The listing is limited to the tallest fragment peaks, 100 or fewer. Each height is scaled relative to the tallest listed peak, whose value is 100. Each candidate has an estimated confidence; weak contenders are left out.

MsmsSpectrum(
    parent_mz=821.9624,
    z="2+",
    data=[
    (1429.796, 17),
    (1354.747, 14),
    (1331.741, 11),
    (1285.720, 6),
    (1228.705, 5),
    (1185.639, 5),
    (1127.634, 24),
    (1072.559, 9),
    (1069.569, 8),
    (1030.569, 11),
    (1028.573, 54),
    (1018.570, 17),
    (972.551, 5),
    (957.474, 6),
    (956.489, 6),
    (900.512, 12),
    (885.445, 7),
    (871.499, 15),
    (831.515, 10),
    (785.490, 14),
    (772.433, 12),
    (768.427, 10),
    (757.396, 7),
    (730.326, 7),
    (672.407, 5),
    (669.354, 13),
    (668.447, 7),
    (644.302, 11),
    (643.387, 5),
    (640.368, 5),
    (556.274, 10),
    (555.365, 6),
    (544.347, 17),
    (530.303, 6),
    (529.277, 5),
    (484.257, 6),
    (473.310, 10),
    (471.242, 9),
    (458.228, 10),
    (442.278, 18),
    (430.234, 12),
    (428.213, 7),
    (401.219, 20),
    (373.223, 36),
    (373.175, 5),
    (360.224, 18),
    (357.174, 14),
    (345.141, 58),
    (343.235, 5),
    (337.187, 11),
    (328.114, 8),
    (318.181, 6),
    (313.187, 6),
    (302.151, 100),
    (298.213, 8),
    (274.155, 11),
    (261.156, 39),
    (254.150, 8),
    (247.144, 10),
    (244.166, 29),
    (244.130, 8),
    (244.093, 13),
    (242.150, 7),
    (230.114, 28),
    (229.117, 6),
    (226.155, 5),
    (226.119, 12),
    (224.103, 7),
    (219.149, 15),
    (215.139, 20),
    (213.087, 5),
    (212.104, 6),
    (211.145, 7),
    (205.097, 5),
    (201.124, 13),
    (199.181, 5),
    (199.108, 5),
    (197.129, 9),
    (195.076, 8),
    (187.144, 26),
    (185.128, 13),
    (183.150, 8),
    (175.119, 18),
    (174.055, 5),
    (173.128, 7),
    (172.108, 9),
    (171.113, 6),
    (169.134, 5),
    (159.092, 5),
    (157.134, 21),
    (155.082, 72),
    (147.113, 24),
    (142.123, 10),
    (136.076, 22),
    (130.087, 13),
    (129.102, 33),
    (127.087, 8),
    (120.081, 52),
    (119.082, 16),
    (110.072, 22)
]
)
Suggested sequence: ITPGFVGADLQALVNK, probability 99%
Modified residues: none
Calculated mass: 1641.9090 Da
Matched intensity: 39%
Cleavage: one end was not made by the enzyme
Order not shown by the fragments: I1-T2, G4-F5, G7-A8
Ions assigned: 120.081 = immonium F | 129.102 = y1-H2O | 130.087 = y1-NH3 | 147.113 = y1 | 187.144 = a2 | 197.129 = b2-H2O | 215.139 = b2 | 244.093 = int GAD | 244.130 = y2-NH3 | 261.156 = y2 | 302.151 = int PGF | 313.187 = int LQA | 357.174 = int DLQ | 360.224 = y3 | 401.219 = int PGFV | 428.213 = int ADLQ | 473.310 = y4 | 529.277 = int PGFVGA | 544.347 = y5 | 672.407 = y6 | 785.490 = y7 | 900.512 = y8 | 1028.573 = y10 | 1127.634 = y11 | 1331.741 = y13

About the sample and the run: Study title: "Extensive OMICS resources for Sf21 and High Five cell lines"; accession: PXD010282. Species listed for the study: Spodoptera frugiperda and Trichoplusia ni. Sample conditions: strain: Sf21; material: cells; extract: tryptic peptides, high pH reversed-phase prefractionated; method: MaxQuant Andromeda peak list, HCD FTMS. The protein sample was treated with trypsin for digestion. Fragments with a clear isotope pattern were recalculated as singly charged ions.